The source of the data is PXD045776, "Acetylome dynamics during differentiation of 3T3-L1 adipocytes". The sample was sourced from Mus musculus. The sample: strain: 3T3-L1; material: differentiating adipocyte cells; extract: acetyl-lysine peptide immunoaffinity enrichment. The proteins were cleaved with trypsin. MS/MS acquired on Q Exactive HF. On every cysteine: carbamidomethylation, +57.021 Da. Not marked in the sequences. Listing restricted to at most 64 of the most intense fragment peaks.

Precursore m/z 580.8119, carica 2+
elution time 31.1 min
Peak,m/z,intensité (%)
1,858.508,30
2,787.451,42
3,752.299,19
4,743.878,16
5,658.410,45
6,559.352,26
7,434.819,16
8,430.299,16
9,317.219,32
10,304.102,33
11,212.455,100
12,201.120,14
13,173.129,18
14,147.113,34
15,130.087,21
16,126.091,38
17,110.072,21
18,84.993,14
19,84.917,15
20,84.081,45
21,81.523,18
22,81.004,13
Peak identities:
Imm-K-NH3 84.08
Imm-K(ac)-NH3 126.09
y1-NH3+ 130.09
y1+ 147.11
y2+ 317.22
y3+ 430.30
y4+ 559.35
y5+ 658.41
y6+ 787.45
y7+ 858.51
Possible identities:
1. GSGTAEVELK[Acetyl]K, probability 95%
Precursor error: +0.7 ppm; From protein: Pyruvate kinase PKM (Pkm, P52480); Residues: 126-136; Residues the ladder does not order: G1-T4